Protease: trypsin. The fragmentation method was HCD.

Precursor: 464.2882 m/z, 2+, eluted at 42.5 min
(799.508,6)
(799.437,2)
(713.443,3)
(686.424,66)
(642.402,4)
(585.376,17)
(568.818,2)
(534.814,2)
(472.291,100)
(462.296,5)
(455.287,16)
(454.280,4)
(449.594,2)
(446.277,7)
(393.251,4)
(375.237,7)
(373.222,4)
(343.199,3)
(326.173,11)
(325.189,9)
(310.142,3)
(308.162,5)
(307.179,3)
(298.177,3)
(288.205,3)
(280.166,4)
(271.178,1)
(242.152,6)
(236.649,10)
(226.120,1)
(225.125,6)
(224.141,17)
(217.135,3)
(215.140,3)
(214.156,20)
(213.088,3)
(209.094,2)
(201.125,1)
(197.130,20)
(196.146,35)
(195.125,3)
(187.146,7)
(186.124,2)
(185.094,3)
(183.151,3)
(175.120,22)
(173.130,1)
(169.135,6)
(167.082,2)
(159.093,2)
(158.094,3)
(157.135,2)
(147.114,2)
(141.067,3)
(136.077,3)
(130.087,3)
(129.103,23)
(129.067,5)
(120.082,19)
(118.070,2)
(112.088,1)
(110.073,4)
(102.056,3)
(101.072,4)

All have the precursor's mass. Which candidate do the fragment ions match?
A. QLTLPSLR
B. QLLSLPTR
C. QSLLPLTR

Which one? A, QLTLPSLR. Matched b and y ion counts: 10 for A, 5 for B and 2 for C.

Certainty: 0.99
Ions assigned:
a1 101.072
imm R-NH3 112.088
y1-NH3 158.094
internal PS-H2O 167.082
internal SL-CO 173.130
y1 175.120
internal PS 185.094
internal LT-CO 187.146
internal LT-H2O 197.130
internal SL 201.125
a2 214.156
internal LT 215.140
b2-H2O 224.141
b2-NH3 225.125
y4^2 236.649
b2 242.152
y2-NH3 271.178
internal LPS-H2O 280.166
y2 288.205
internal LPS 298.177
b3-H2O 325.189
b3-NH3 326.173
b3 343.199
y3 375.237
y4-H2O 454.280
precursor-H2O^2 455.287
y4 472.291
y5 585.376
y6 686.424
y7 799.508